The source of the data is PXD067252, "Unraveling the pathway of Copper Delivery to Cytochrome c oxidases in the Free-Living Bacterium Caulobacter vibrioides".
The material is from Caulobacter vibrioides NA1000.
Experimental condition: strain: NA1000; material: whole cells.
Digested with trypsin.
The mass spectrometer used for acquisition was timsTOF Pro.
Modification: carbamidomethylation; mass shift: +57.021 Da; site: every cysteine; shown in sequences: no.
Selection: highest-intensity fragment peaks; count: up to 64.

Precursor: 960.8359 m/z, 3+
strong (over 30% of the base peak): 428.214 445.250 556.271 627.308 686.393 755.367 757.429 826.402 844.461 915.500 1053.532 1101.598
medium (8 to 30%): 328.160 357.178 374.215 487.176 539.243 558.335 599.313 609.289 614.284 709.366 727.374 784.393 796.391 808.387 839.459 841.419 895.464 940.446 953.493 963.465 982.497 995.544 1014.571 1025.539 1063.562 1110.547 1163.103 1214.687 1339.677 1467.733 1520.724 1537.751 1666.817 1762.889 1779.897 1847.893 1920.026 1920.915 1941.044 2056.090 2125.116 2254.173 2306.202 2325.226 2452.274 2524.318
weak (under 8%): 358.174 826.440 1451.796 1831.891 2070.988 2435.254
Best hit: DQIAQAQANIGTQQAQISVASAQLAQAR
Estimated probability: 0.99
Modified residues: none; Elemental formula: C119H202N40O43; Calculated monoisotopic mass: 2879.4849 Da; Precursor mass error: +0.3 ppm; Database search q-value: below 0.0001; Taxon: Caulobacter vibrioides; Neutral mass: 2879.486 Da
Explained peaks: 915.50 is y9; 1101.60 is y11; 844.46 is y8; 757.43 is y7; 627.31 is b6; 1053.53 is b10; 445.25 is y4; 686.39 is y6; 826.40 is b8; 428.21 is b4; 556.27 is b5; 755.37 is b7; 357.18 is b3; 727.37 is a7; 1779.90 is b17; 1214.69 is y12; 1014.57 is y10; 558.34 is y5; 374.22 is y3; 1110.55 is b11; 328.16 is int. QAQ; 808.39 is b8-H2O; 2325.23 is y23; 1666.82 is b16; 2254.17 is y22; 539.24 is b5-NH3; 1941.04 is y19; 1063.56 is y21 2+; 1025.54 is a10; 1163.10 is y23 2+; 599.31 is a6; 940.45 is b9; 2524.32 is y25; 358.17 is int. TQQ; 2435.25 is y24-H2O